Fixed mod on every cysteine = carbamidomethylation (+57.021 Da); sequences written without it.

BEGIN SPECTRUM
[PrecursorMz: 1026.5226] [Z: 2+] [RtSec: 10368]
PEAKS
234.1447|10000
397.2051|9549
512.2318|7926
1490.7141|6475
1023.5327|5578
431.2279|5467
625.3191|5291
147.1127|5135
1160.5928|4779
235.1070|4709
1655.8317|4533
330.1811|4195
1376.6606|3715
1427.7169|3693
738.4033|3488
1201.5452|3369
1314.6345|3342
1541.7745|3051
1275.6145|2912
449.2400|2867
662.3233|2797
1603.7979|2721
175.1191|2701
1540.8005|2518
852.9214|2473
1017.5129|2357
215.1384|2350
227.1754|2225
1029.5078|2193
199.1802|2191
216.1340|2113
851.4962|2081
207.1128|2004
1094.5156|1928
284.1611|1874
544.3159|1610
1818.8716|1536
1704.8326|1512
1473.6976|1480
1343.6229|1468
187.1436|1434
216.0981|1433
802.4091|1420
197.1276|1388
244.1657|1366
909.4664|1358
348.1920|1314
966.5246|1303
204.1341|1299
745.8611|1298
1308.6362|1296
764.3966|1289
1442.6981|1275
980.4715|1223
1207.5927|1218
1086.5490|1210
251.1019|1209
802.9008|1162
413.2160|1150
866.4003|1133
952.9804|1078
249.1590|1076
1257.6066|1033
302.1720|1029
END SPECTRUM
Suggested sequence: FSLTLNTDHGDILLDYSK
Confidence: 99%
Formula: C92H142N22O31; Calculated monoisotopic mass: 2051.0211 Da; Mass error: +4.6 ppm; Explained intensity: 85%; Bond coverage: 17 of 17; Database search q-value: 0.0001; Source protein: Glucose-6-phosphate isomerase (GPI, H0ZH17); Location: 280-297; Organism: Taeniopygia guttata; Measured neutral mass: 2051.031 Da; Stretches of unproven order: none
Annotated peaks:
* 234.1447 = y2
* 397.2051 = y3
* 512.2318 = y4
* 1490.7141 = y13
* 1023.5327 = y9
* 431.2279 = b4-H2O
* 625.3191 = y5
* 147.1127 = y1
* 1160.5928 = y10
* 235.1070 = b2
* 1655.8317 = b15
* 330.1811 = b3-H2O
* 1376.6606 = y12
* 1427.7169 = b13
* 738.4033 = y6
* 1201.5452 = b11
* 1314.6345 = b12
* 1275.6145 = y11
* 449.2400 = b4
* 1603.7979 = y14
* 1540.8005 = b14
* 852.9214 = y15++
* 1017.5129 = parent-H2O++
* 215.1384 = int LT
* 227.1754 = int IL
* 1029.5078 = b9
* 199.1802 = int IL-CO
* 216.1340 = y2-H2O
* 851.4962 = y7
* 207.1128 = a2
* 284.1611 = int SLT-H2O
* 544.3159 = b5-H2O
* 1818.8716 = b16
* 1704.8326 = y15
* 1473.6976 = y13-NH3
* 187.1436 = int LT-CO
* 216.0981 = int NT
* 802.4091 = y14++
* 197.1276 = int LT-H2O
* 909.4664 = y16++
* 348.1920 = b3
* 966.5246 = y8
* 745.8611 = y13++
* 251.1019 = int YS
* 952.9804 = y17++
* 1257.6066 = y11-H2O
* 302.1720 = int SLT

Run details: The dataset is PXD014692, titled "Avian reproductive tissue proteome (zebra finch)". The specimen is from Taeniopygia guttata. The sample: run type: fraction series; extract: RIPA buffer protein extract, SDS-PAGE in-gel tryptic digest. Enzymatic digestion was performed using trypsin. Acquired on Q Exactive with HCD.